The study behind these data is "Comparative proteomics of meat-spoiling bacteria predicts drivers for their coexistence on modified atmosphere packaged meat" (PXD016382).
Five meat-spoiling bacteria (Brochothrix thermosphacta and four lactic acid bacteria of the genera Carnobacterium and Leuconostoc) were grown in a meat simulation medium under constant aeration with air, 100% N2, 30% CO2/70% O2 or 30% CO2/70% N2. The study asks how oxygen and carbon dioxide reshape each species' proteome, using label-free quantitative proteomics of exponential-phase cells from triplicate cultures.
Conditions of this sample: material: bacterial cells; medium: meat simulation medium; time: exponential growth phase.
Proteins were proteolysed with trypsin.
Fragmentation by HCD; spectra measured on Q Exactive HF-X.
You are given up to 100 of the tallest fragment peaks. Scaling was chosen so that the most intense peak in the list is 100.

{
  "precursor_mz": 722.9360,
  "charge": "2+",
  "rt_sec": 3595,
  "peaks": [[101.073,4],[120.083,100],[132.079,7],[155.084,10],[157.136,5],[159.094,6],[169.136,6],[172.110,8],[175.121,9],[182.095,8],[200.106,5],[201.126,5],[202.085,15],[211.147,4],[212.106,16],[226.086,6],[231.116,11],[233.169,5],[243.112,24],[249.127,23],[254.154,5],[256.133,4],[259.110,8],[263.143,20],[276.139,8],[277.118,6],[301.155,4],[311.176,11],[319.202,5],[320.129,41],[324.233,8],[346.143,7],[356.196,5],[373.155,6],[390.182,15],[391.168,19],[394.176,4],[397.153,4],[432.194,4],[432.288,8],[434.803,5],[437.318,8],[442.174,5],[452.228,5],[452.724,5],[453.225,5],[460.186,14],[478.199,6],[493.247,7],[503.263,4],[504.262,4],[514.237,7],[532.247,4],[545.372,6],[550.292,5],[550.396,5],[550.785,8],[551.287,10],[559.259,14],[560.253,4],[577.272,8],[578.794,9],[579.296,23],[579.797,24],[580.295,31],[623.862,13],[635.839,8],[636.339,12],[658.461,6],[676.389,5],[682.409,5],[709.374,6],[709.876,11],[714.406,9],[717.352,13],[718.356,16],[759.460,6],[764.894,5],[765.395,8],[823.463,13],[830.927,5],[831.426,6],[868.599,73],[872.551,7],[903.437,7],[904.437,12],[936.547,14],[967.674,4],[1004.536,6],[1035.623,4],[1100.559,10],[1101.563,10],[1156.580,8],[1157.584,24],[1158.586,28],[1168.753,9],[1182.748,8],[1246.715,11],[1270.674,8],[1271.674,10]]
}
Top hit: EFSNVPIIILTAK
Chance of being right: 99%
Mods: none; Elemental formula: C68H113N15O19; Error: +16.4 ppm; Share of listed intensity explained: 31%; Cleavages seen: 7 of 12; Precursor neutral mass: 1443.857 Da
Interpreted peaks:
- immonium F, 120.083
- y2-NH3, 201.126
- a2, 249.127
- b2-H2O, 259.110
- b2, 277.118
- internal SNV, 301.155
- internal NVP, 311.176
- y3, 319.202
- internal PII, 324.233
- b3-H2O, 346.143
- y4, 432.288
- y8++, 434.803
- internal PIII, 437.318
- b4-H2O, 460.186
- b4, 478.199
- y5, 545.372
- b5-H2O, 559.259
- b5-NH3, 560.253
- b5, 577.272
- y6, 658.461
- y8, 868.599
- y9, 967.674
- y11, 1168.753